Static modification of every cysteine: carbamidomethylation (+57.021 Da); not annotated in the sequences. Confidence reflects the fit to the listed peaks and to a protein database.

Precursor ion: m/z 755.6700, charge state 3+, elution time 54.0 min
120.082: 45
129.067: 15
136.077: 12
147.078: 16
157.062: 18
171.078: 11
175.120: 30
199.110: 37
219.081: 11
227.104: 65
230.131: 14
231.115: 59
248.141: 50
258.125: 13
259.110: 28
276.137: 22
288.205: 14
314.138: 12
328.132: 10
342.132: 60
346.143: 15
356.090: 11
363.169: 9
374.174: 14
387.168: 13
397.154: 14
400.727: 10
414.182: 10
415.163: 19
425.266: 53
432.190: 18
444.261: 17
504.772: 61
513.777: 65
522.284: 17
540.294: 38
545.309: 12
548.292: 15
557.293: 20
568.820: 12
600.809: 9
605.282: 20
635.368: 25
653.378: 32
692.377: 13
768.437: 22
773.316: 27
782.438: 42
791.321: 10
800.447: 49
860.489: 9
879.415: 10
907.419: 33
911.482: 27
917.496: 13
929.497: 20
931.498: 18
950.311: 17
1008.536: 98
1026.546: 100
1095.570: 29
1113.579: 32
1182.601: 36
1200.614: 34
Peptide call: QFSSPEDCLSSPEFLDHIR with an M+1 precursor
Match probability: 90%
PTMs: only the fixed ones
Chemical formula: C98H146N26O34S
Calculated monoisotopic mass: 2263.0215 Da
Explained intensity: 75%
Backbone bonds with an ion: 13 of 18
Organism: Homo sapiens
Labelled peaks: y1 at 175.120 | y2 at 288.205 | y3 at 425.266 | y4 at 540.294 | y5 at 653.378 | y6 at 800.447 | y6^2+ at 400.727 | y7 at 929.497 | y8 at 1026.546 | y8^2+ at 513.777 | y9 at 1113.579 | y9^2+ at 557.293 | y10 at 1200.614 | y10^2+ at 600.809 | b2 at 276.137 | b3 at 363.169 | b7 at 791.321 | y4-18 at 522.284 | y5-18 at 635.368 | y6-18 at 782.438 | y7-18 at 911.482 | y8-18 at 1008.536 | y8-18^2+ at 504.772 | y9-18 at 1095.570 | y9-18^2+ at 548.292 | y10-18 at 1182.601 | b2-18 at 258.125 | b2-17 at 259.110 | b3-17 at 346.143 | b4-18 at 432.190 | b7-18 at 773.316 | a2 at 248.141 | internal-PE-28 at 199.110 | internal-PE at 227.104 | internal-SPE at 314.138 | internal-PED at 342.132 | internal-PEF at 374.174 | imm F at 120.082

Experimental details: Sample origin: Homo sapiens. Digest: trypsin. Fragmentation mode: HCD.